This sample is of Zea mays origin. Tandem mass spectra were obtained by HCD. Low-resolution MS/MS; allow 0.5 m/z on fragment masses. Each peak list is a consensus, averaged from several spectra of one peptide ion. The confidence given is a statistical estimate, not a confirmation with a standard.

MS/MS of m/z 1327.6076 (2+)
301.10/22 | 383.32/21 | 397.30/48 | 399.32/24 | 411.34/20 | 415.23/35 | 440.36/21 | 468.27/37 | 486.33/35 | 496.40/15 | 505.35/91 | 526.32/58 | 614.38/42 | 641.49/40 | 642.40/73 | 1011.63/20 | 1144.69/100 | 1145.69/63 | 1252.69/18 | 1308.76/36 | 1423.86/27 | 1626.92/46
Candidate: DGAGGGGAVAWEGFDYPTDTLLPEMK (prob. 0.60)
Ion assignments:
301.10/22 b4 | 383.32/21 ? | 397.30/48 b6-H2O | 399.32/24 ? | 411.34/20 ? | 415.23/35 b6 | 440.36/21 ? | 468.27/37 ? | 486.33/35 y4-H2O | 496.40/15 ? | 505.35/91 ? | 526.32/58 ? | 614.38/42 a9 | 641.49/40 ? | 642.40/73 b9 | 1011.63/20 ? | 1144.69/100 y10 | 1145.69/63 y10 13C | 1252.69/18 ? | 1308.76/36 ? | 1423.86/27 ? | 1626.92/46 y14